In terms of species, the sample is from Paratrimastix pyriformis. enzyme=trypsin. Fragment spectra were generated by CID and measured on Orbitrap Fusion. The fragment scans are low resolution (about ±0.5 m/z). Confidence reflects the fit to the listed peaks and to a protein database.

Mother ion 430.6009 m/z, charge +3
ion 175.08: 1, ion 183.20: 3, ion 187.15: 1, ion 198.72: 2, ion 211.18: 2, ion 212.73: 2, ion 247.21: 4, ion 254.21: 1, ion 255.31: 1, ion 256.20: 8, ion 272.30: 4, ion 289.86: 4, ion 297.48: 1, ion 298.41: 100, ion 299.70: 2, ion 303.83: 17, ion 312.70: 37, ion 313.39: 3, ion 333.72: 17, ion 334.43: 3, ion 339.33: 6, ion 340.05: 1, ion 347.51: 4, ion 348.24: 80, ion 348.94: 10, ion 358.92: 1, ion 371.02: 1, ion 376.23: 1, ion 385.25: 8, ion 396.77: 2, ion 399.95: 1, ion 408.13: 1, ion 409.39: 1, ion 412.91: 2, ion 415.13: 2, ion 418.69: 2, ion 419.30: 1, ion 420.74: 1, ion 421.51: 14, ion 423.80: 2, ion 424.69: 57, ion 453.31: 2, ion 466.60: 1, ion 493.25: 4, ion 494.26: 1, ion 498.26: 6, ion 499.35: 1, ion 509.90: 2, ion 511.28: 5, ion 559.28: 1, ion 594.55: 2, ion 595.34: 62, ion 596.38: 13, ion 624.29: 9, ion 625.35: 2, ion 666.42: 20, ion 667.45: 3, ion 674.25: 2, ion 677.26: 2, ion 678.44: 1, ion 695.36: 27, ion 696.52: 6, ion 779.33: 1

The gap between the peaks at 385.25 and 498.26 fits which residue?
Taking the difference yields 113.01, in agreement with leucine or isoleucine (L/I), residue mass 113.08.

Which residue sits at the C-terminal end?
R, arginine.

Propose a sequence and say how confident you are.
1. [TMT6plex]-GHSLAPLLPR	99%

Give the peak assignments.
| m/z | ion |
|---|---|
| 298.41 | y5++ |
| 348.24 | b5++ |
| 595.34 | y5 |
| 424.69 | prec-H2O+++ |
| 312.70 | b4++ |
| 695.36 | b5 |
| 666.42 | y6 |
| 303.83 | b4-H2O++ |
| 333.72 | y6++ |
| 624.29 | b4 |
| 256.20 | b3++ |
| 385.25 | y3 |
| 696.52 | b5 isotope |
| 339.33 | b5-H2O++ |
| 498.26 | y4 |
| 511.28 | b3 |
| 272.30 | y2 |
| 667.45 | y6 isotope |
| 453.31 | b7++ |
| 625.35 | b4 isotope |
| 499.35 | y4 isotope |